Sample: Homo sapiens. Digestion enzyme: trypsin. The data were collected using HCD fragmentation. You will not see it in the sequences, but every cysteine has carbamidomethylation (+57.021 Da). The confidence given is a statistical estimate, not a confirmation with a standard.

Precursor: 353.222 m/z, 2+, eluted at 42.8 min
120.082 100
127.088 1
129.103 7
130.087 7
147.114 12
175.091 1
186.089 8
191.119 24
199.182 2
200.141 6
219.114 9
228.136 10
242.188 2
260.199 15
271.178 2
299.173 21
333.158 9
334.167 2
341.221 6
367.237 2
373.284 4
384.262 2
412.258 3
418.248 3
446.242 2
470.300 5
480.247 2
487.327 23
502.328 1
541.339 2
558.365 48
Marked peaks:
| m/z | ion |
|---|---|
| 147.114 | y1 |
| 260.199 | y2 |
| 373.284 | y3 |
| 487.327 | y4 |
| 558.365 | y5 |
| 219.114 | b2 |
| 333.158 | b3 |
| 446.242 | b4 |
| 129.103 | y1-H2O |
| 130.087 | y1-NH3 |
| 242.188 | y2-H2O |
| 470.300 | y4-NH3 |
| 541.339 | y5-NH3 |
| 191.119 | a2 |
| 418.248 | a4 |
| 186.089 | int(AN) |
| 200.141 | int(NL-CO) |
| 228.136 | int(NL) |
| 299.173 | int(ANL) |
| 341.221 | int(NLI) |
| 412.258 | int(ANLI) |
| 120.082 | Imm-F |
Peptide: FANLIK
Match confidence: very high, 99%
Mods: none | Chemical formula: C34H56N8O8 | Matched intensity: 96% | Cleavages seen: 5 of 5 | From protein: M-phase inducer phosphatase 1 (CDC25A, P30304) | Residues: 373-378 | Order not fixed by the main ion series: none